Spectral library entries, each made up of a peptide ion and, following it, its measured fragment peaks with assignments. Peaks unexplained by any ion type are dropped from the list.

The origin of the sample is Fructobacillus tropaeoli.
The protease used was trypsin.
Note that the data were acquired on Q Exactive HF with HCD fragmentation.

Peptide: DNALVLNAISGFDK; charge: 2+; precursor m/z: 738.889
72.081 9 imm(V)
84.081 4 imm(K-NH3)
86.097 17 imm(L/I)
88.040 5 a1
120.081 3 imm(F)
129.102 5 y1-H2O
130.086 3 y1-NH3
147.113 5 y1
157.134 2 int. AL-CO
185.128 5 int. AL
185.165 5 int. LV-CO
186.087 4 int. NA
202.082 4 a2
212.066 5 b2-H2O
213.159 4 int. LV
230.077 75 b2
262.139 9 y2
273.118 6 a3
283.102 5 b3-H2O
284.086 3 b3-NH3
284.196 3 int. ALV
299.171 8 int. NAL
301.114 100 b3
386.203 7 a4
397.168 6 b4-NH3
398.239 5 int. NALV
409.206 4 y3
414.196 30 b4
466.229 10 y4
496.239 3 b5-NH3
513.265 5 b5
553.261 17 y5
666.344 5 y6
851.425 3 y8
ID confidence: very strong

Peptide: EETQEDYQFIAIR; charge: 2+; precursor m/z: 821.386
74.061 38 imm(T)
84.045 20 imm(E-H2O)
86.097 60 imm(L/I)
101.071 17 imm(Q)
102.056 25 a1
120.081 100 imm(F)
136.076 14 imm(Y)
158.093 12 y1-NH3
175.119 82 y1
212.102 12 int. TQ-H2O
230.114 31 int. TQ
231.097 23 a2
241.082 25 b2-H2O
259.091 17 b2
288.202 16 y2
342.131 17 b3-H2O
359.239 58 y3
472.325 16 y4
619.392 22 y5
ID confidence: strong

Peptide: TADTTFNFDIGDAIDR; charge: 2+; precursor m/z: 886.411
74.060 64 a1
86.097 98 imm(L/I)
120.081 66 imm(F)
145.097 95 a2
173.092 80 b2
175.119 100 y1
189.087 24 int. DT-CO
217.082 47 int. DT
270.110 28 b3-H2O
288.118 73 b3
290.144 28 y2
371.157 36 b4-H2O
389.167 47 b4
403.230 30 y3
474.264 57 y4
646.312 81 y6
874.440 28 y8
ID confidence: very strong

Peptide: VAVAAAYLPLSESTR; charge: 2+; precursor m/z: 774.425
72.081 100 imm(V)
86.097 26 imm(L/I)
136.076 8 imm(Y)
143.118 23 a2
171.113 100 b2
175.119 9 y1
214.119 14 int. AAA
242.150 54 int. AVA
270.181 56 b3
306.142 6 int. AAY
313.186 74 int. AVAA
313.222 8 a4
341.219 19 b4
363.198 11 y3
377.181 9 int. AAAY
412.254 23 b5
483.292 17 b6
646.357 6 b7
789.407 57 y7
902.487 6 y8
ID confidence: very strong